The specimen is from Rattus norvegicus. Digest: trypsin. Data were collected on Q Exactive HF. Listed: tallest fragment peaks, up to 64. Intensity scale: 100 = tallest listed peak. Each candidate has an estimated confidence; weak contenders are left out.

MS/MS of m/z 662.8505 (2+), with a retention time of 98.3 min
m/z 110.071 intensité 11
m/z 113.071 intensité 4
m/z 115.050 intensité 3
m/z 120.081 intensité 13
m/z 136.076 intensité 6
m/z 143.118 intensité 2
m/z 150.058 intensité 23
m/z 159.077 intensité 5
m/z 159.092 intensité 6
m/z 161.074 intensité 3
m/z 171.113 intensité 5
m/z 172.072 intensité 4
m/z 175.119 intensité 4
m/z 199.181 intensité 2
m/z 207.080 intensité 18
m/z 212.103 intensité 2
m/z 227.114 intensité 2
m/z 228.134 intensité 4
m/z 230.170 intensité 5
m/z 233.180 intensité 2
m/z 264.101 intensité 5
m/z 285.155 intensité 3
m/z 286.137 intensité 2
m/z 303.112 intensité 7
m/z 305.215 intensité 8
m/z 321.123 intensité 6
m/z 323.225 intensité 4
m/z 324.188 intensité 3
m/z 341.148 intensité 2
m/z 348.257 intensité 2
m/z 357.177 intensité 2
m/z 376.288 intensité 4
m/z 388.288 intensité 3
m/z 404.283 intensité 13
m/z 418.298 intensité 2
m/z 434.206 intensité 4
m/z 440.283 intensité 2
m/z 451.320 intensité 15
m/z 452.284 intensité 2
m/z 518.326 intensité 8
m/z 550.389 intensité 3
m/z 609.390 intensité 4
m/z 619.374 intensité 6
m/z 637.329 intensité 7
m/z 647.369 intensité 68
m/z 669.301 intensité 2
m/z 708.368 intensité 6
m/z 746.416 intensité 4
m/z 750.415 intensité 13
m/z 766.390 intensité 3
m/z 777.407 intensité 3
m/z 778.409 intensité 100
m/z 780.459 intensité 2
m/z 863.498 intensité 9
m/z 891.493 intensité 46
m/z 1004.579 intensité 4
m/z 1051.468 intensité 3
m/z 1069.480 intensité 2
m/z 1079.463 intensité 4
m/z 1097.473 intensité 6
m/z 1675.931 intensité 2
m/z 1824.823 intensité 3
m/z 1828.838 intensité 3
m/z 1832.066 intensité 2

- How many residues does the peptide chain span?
  Residues: 10.

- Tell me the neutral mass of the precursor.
  1323.686 Da [(m/z − 1.00728) × 2].

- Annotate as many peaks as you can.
  150.058 (y1) | 207.080 (y2) | 264.101 (y3) | 321.123 (y4) | 434.206 (y5) | 404.283 (b1) | 518.326 (b2) | 647.369 (b3) | 778.409 (b4) | 891.493 (b5) | 1004.579 (b6) | 303.112 (y4-H2O) | 376.288 (a1) | 619.374 (a3) | 750.415 (a4) | 863.498 (a5) | 115.050 (GG internal) | 143.118 (IG-CO internal) | 171.113 (IG internal) | 172.072 (GGG internal) | 228.134 (IGG internal) | 285.155 (IGGG internal) | 305.215 (tag ion)

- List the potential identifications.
  (+304.21)-VNEMIIGGGM
Confidence in the match: high

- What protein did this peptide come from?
  Phosphoglycerate kinase 1 (Pgk1, P16617), residues 231 to 240.

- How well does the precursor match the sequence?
  The error is +1.0 ppm relative to the theoretical m/z of 662.8498.

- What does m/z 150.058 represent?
  m/z 150.058 is labelled y1, which refers to the last residue (M), charge 1+.